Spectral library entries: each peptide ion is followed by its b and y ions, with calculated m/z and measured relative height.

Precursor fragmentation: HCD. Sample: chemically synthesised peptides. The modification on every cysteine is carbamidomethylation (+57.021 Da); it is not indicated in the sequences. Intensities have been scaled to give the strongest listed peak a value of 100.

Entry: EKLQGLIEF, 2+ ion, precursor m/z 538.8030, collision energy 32
(166.09 100) "y1", (258.14 10) "b2",
(295.13 11) "y2", (335.20 4) "b6(2+)",
(371.23 12) "b3", (456.26 2) "b8(2+)",
(499.29 6) "b4", (556.31 3) "b5",
(669.39 17) "b6", (782.48 15) "b7",
(911.52 10) "b8"

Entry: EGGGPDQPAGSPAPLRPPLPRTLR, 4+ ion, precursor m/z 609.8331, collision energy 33
(175.12 2) "y1", (187.07 1) "b2",
(244.09 2) "b3", (301.11 1) "b4",
(398.17 2) "b5", (439.28 1) "y11(3+)",
(475.30 2) "y8(2+)", (495.31 8) "y13(3+)",
(513.19 1) "b6", (524.32 3) "y14(3+)",
(543.33 10) "y15(3+)", (567.01 10) "y16(3+)",
(599.36 100) "y17(3+)", (641.25 1) "b7",
(642.05 1) "y18(3+)", (658.42 3) "y11(2+)",
(680.39 2) "y19(3+)", (693.94 2) "y12(2+)",
(712.74 2) "y20(3+)", (731.75 1) "y21(3+)",
(742.46 21) "y13(2+)", (750.75 1) "y22(3+)",
(769.76 1) "y23(3+)", (785.98 2) "y14(2+)",
(814.49 12) "y15(2+)", (850.01 10) "y16(2+)",
(898.54 6) "y17(2+)", (949.59 1) "y8"

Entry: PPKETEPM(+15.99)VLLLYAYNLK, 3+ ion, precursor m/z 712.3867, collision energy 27
(147.11 2) "y1", (195.11 1) "b2",
(260.20 3) "y2", (277.15 1) "b5(2+)",
(323.21 1) "b3", (374.24 7) "y3",
(386.21 2) "y6(2+)", (390.20 2) "b7(2+)",
(442.75 4) "y7(2+)", (452.25 1) "b4",
(463.72 33) "b8(2+)", (499.29 2) "y8(2+)",
(513.25 77) "b9(2+)", (537.30 18) "y4",
(553.30 1) "b5", (569.79 100) "b10(2+)",
(608.34 29) "y5", (626.34 66) "b11(2+)",
(682.34 13) "b6", (682.88 20) "b12(2+)",
(727.41 7) "y12(2+)", (764.41 5) "b13(2+)",
(771.40 85) "y6", (779.39 1) "b7",
(799.93 3) "b14(2+)", (881.46 1) "b15(2+)",
(884.49 67) "y7", (926.43 6) "b8",
(938.48 1) "b16(2+)", (995.02 1) "b17(2+)",
(997.57 56) "y8", (1019.55 2) "y17(2+)",
(1025.50 11) "b9", (1110.66 18) "y9",
(1138.58 6) "b10", (1209.72 5) "y10",
(1251.67 4) "b11", (1364.75 1) "b12"

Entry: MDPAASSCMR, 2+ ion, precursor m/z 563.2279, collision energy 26
(175.12 1) "y1", (247.07 7) "b2",
(306.16 1) "y2", (344.13 1) "b3",
(391.67 1) "y7(2+)", (415.16 2) "b4",
(440.19 100) "y8(2+)", (466.19 1) "y3",
(486.20 3) "b5", (497.71 3) "y9(2+)",
(553.22 3) "y4", (573.23 1) "b6",
(640.25 12) "y5", (711.29 15) "y6",
(782.33 8) "y7", (879.38 15) "y8",
(994.41 2) "y9"